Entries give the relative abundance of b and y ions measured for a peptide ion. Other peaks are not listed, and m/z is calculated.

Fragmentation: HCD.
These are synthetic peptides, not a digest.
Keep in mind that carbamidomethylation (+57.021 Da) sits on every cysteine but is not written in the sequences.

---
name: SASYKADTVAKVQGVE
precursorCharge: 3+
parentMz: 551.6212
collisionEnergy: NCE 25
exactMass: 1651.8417
mzs: [148.060,159.076,246.108,247.129,304.150,365.708,409.172,412.693,415.243,432.209,462.227,531.277,537.267,608.304,611.327,622.846,659.372,675.357,703.867,704.378,723.331,730.409,747.894,753.402,783.412,824.378,829.478,923.447,930.525,994.484,1116.589,1122.579]
intensities: [100,24,4,6,4,1,2,3,2,4,3,2,3,4,5,3,11,10,53,39,7,42,47,30,3,28,4,15,1,14,2,1]
ann: ["y(1)","b(2)","b(3)","y(2)","y(3)","y(7)(2+)","b(4)","b(8)(2+)","y(8)(2+)","y(4)","b(9)(2+)","y(5)","b(5)","b(6)","b(12)(2+)","y(12)(2+)","y(6)","b(13)(2+)","b(14)(2+)","y(13)(2+)","b(7)","y(7)","y(14)(2+)","b(15)(2+)","y(15)(2+)","b(8)","y(8)","b(9)","y(9)","b(10)","y(11)","b(11)"]

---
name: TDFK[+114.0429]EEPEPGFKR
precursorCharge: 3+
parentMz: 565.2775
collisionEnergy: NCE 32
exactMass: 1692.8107
mzs: [175.119,217.082,302.682,303.214,364.150,415.730,432.690,450.282,481.217,507.304,544.772,604.357,606.288,665.841,733.399,735.331,739.375,796.889,830.452,864.373,959.495,961.426,1088.537,1090.469]
intensities: [11,16,51,2,2,10,1,4,1,19,3,100,2,7,5,5,7,2,21,9,3,1,5,3]
ann: ["y(1)","b(2)","y(5)(2+)","y(2)","b(3)","y(7)(2+)","b(6)(2+)","y(3)","b(7)(2+)","y(4)","y(9)(2+)","y(5)","b(4)","y(10)(2+)","y(6)","b(5)","y(11)(2+)","y(12)(2+)","y(7)","b(6)","y(8)","b(7)","y(9)","b(8)"]

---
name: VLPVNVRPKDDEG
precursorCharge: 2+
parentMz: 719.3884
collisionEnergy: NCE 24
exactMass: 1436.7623
mzs: [213.160,613.312,617.351,660.284,669.854,681.872,778.493,816.385,1029.496,1225.617]
intensities: [6,100,2,2,6,2,1,1,3,10]
ann: ["b(2)","y(11)(2+)","b(11)(2+)","y(6)","y(12)(2+)","b(12)(2+)","b(7)","y(7)","y(9)","y(11)"]